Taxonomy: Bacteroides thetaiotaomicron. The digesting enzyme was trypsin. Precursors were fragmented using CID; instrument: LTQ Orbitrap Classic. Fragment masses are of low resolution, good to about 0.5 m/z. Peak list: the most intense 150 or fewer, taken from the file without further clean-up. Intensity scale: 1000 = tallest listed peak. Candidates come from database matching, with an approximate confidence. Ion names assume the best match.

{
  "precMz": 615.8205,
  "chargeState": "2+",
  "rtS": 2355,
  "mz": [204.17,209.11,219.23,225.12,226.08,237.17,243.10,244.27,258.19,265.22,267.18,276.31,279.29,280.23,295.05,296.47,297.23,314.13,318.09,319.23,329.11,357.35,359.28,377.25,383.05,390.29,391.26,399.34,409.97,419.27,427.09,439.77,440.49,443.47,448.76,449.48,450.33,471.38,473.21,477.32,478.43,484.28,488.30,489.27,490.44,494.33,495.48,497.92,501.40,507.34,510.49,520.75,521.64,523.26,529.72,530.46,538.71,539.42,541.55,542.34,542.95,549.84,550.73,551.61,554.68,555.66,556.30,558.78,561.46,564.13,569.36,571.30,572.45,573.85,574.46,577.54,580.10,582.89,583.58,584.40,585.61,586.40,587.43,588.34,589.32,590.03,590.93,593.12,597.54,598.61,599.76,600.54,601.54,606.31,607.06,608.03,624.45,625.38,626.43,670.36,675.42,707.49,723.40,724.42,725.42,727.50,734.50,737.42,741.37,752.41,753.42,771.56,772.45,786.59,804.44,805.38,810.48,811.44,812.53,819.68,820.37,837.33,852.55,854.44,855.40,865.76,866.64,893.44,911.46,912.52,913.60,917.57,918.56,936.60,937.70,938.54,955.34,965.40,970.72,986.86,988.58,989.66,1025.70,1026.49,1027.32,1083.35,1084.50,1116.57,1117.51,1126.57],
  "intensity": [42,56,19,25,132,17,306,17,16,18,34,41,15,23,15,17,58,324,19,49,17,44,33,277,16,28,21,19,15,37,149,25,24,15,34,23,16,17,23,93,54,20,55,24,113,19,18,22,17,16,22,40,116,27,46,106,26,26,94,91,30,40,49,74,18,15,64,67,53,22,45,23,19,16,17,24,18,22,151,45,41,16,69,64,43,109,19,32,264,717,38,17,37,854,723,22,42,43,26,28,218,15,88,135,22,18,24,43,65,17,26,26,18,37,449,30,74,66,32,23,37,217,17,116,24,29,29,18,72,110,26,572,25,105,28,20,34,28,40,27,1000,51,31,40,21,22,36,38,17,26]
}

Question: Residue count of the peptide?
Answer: Residues: 11.

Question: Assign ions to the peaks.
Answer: 377.25 y3, 490.44 y4, 561.46 y5, 675.42 y6, 804.44 y7, 917.57 y8, 988.58 y9, 1116.57 y10, 243.10 b2, 314.13 b3, 556.30 b5, 670.36 b6, 741.37 b7, 854.44 b8, 1084.50 b10, 225.12 b2-H2O, 226.08 b2-NH3, 297.23 b3-NH3, 723.40 b7-H2O, 724.42 b7-NH3, 607.06 p-H2O++, 725.42 b7-NH3 isotope, 805.38 y7 isotope, 855.40 b8 isotope, 918.56 y8 isotope, 989.66 y9 isotope, 1117.51 y10 isotope

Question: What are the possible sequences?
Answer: NQALENALTEK (99%)

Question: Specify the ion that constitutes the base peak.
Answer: m/z 988.58, ion y9, the last 9 residues (ALENALTEK), charge 1+.

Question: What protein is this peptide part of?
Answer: Uncharacterized protein (GAN91_03385, A0A6I0SV05), residues 95 to 105; the same sequence is also encoded elsewhere (other genes: 1).

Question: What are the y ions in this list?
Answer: y3, y4, y5, y6, y7, y8, y9 and y10.

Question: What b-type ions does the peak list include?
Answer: b2, b3, b5, b6, b7, b8 and b10.